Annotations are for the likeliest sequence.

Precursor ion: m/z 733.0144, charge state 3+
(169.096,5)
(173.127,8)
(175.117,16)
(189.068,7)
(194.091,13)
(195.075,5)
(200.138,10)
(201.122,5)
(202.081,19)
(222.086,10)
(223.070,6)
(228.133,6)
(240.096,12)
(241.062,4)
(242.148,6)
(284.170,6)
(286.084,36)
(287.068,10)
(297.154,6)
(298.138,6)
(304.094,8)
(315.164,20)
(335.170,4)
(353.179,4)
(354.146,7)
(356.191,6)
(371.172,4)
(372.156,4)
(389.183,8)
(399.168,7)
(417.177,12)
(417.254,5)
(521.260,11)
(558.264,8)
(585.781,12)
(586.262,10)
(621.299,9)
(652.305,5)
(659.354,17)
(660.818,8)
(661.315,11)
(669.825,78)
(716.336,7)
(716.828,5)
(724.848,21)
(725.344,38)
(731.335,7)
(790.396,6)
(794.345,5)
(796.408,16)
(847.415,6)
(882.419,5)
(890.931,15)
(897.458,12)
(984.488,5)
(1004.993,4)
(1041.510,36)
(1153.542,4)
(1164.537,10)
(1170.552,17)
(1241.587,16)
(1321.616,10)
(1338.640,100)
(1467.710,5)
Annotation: 169.096 [int(PA)], 173.127 [int(LS-CO)], 175.117 [y1+], 200.138 [int(NL-CO)], 201.122 [int(LS)], 202.081 [int(SN)], 228.133 [int(NL)], 240.096 [b2-CH4SO+], 242.148 [int(LQ)], 286.084 [b2-H2O+], 287.068 [b2-NH3+], 297.154 [int(QPA)], 298.138 [int(PAE)], 304.094 [b2+], 315.164 [int(NLS)], 353.179 [b3-CH4SO+], 356.191 [int(NLQ)], 389.183 [a3+], 399.168 [b3-H2O+], 417.177 [b3+], 417.254 [y3+], 521.260 [y9++], 585.781 [y10++], 621.299 [y11++], 659.354 [y5+], 660.818 [y12-H2O++], 661.315 [y12-NH3++], 669.825 [y12++], 724.848 [y13-H2O++], 725.344 [y13-NH3++], 731.335 [b6+], 790.396 [y14++], 796.408 [y6+], 847.415 [y15++], 882.419 [y16-NH3++], 890.931 [y16++], 897.458 [y7+], 984.488 [y8+], 1041.510 [y9+], 1170.552 [y10+], 1241.587 [y11+], 1321.616 [y12-NH3+], 1338.640 [y12+]
Proposed peptide: (+42.01)-M(+15.99)NLSNLQPAEGSTHNQNKR
Posterior probability: 0.99
Other possibilities: none close
Mass error: -5.8 ppm
Bonds covered: 15 of 18
Protein match: Large ribosomal subunit protein uL15 (rplO, A5FN02)
Position in protein: 1-19
Stretches of unproven order: M1-N2, N15-Q16, N17-K18

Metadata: Organism of origin: Flavobacterium johnsoniae UW101. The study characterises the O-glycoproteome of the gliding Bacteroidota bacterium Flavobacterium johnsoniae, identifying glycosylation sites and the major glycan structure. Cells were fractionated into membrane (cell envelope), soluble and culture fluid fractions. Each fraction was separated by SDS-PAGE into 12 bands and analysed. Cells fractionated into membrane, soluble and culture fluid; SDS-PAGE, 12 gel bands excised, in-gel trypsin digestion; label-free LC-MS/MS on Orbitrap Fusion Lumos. Sample details: strain: UW101; material: soluble fraction; extract: SDS-PAGE gel bands, trypsin digest. Cleavage enzyme: trypsin. Measured on Orbitrap Fusion Lumos.